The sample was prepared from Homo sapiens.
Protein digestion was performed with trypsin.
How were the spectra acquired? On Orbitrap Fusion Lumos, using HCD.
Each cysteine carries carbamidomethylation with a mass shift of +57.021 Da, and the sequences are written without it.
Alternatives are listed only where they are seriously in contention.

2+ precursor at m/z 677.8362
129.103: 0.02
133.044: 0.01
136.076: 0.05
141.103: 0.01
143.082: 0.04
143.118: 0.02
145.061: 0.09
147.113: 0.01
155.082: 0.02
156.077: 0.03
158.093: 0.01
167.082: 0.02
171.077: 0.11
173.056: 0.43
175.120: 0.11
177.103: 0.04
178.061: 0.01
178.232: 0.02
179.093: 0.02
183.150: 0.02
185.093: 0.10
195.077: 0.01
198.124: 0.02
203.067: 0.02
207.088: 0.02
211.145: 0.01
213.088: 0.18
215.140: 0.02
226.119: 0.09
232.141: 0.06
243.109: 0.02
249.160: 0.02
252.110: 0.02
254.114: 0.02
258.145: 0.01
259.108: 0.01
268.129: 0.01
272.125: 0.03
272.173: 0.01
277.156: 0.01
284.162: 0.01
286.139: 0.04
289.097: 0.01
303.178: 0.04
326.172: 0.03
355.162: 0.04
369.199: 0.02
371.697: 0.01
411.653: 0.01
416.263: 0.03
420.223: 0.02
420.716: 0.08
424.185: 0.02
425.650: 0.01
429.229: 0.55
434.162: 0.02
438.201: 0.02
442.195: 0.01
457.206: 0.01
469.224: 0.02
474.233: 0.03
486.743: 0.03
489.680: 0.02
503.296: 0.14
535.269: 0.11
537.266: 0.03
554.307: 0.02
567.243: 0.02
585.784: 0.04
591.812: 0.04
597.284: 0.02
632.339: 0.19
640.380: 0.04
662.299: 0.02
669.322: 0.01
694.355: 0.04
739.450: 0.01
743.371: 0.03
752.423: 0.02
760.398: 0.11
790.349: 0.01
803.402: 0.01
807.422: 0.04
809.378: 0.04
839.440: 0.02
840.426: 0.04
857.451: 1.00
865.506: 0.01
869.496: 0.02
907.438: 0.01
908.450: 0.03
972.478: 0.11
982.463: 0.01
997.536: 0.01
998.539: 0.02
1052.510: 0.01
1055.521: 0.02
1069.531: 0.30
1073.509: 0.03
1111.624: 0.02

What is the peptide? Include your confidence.
(carb)-ELPDPQESIQR
Probability: 0.90

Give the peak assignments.
145.061 a_1+; 158.093 y_1-NH3+; 173.056 b_1+; 175.120 y_1+; 183.150 int(LP-CO); 185.093 int(PD-CO); 198.124 int(PQ-CO); 211.145 int(LP); 213.088 int(PD); 226.119 int(PQ); 258.145 a_2+; 268.129 b_2-H2O+; 286.139 b_2+; 303.178 y_2+; 326.172 int(LPD); 355.162 int(PQE); 371.697 y_6-H2O++; 416.263 y_3+; 420.223 y_7-H2O++; 420.716 y_7-NH3++; 429.229 y_7++; 438.201 int(PDPQ); 442.195 int(PQES); 486.743 y_8++; 503.296 y_4+; 535.269 y_9++; 567.243 int(PDPQE); 591.812 y_10++; 632.339 y_5+; 669.322 prec-NH3++; 743.371 y_6-NH3+; 760.398 y_6+; 839.440 y_7-H2O+; 840.426 y_7-NH3+; 857.451 y_7+; 972.478 y_8+; 1069.531 y_9+

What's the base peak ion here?
Assignment for m/z 857.451: y_7+, i.e. the last 7 residues (PQESIQR), charge 1+.